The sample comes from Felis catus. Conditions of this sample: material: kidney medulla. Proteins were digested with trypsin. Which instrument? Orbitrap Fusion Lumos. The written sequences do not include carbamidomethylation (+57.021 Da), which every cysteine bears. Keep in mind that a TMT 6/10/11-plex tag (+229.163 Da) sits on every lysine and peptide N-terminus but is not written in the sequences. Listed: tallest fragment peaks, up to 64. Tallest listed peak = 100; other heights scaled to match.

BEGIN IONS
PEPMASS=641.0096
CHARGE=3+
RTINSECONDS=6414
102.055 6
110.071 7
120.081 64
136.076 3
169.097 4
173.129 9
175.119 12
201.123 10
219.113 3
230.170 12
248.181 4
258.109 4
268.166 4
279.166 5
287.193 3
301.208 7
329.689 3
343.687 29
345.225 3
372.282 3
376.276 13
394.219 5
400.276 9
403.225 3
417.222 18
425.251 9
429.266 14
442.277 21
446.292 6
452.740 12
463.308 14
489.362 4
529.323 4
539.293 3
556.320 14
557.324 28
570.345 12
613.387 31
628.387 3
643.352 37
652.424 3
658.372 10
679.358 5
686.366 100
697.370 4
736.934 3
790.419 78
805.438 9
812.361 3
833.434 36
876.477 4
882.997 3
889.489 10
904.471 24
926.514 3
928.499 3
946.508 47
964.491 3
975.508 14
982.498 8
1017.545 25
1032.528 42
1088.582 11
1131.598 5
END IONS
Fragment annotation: [(102.055, "immonium E"), (120.081, "immonium F"), (169.097, "PA internal"), (175.119, "y1"), (219.113, "FA internal"), (230.170, "intact tag"), (258.109, "QE internal"), (268.166, "PAV internal"), (301.208, "b1"), (345.225, "y3"), (425.251, "y4-17"), (429.266, "b2"), (442.277, "y4"), (529.323, "a3"), (539.293, "y5-17"), (556.320, "y5"), (557.324, "b3"), (643.352, "y6"), (658.372, "a4"), (686.366, "b4"), (790.419, "y7"), (805.438, "a5"), (833.434, "b5"), (876.477, "a6"), (889.489, "y8"), (904.471, "b6"), (928.499, "y9-18"), (946.508, "y9"), (975.508, "b7"), (1017.545, "y10"), (1032.528, "b8"), (1088.582, "y11"), (1131.598, "b9")]
Candidate peptides:
1. AQQEFAAGVFSNPAVR | 0.99
Mods: only the fixed ones | Formula: C83[13C]4H134N23[15N]O25 | Theoretical neutral mass: 1920.0057 Da | Error: +0.7 ppm | Intensity explained: 74% | Cleavages seen: 14 of 15 | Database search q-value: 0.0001 | Protein match: Secretory carrier-associated membrane protein (SCAMP3, A0ABI7WZ06) | Residues: 288-303